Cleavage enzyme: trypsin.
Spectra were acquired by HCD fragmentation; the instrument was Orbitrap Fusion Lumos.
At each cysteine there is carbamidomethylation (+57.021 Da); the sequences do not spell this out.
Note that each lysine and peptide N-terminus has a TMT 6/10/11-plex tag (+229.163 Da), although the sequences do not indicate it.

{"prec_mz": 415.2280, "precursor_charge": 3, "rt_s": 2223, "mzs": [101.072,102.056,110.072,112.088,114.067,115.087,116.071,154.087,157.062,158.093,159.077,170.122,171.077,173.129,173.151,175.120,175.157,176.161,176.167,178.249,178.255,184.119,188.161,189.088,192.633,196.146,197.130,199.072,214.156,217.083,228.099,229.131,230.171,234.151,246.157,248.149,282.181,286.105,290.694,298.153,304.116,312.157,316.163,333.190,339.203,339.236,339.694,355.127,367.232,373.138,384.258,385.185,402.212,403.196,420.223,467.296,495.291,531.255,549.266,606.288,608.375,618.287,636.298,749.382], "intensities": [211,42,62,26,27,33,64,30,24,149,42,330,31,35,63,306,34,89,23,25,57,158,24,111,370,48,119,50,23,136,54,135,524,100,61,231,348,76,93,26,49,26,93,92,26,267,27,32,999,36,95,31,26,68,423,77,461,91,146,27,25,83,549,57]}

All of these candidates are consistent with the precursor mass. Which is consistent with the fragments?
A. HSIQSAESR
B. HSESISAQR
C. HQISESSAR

C

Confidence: 0.99
Ions assigned: 367.232 [b1]; 636.298 [y6]; 230.171 [whole tag]; 495.291 [b2]; 420.223 [y4]; 175.120 [y1]; 339.236 [a1]; 248.149 [b2(2+)]; 101.072 [imm. Q]; 184.119 [b1(2+)]; 158.093 [y1-NH3]; 549.266 [y5]; 217.083 [internal SE]; 229.131 [y2-NH3]; 189.088 [internal SE-CO]; 316.163 [y3-NH3]; 333.190 [y3]; 531.255 [y5-H2O]; 618.287 [y6-H2O]; 467.296 [a2]; 286.105 [internal SES-H2O]; 403.196 [y4-NH3]; 110.072 [imm. H]; 246.157 [y2]; 749.382 [y7]; 199.072 [internal SE-H2O]; 304.116 [internal SES]; 159.077 [internal SA]; 102.056 [imm. E]; 339.694 [b4-NH3(2+)]; 112.088 [imm. R-NH3]; 402.212 [y4-H2O]; 339.203 [b4-H2O(2+)]; 608.375 [b3]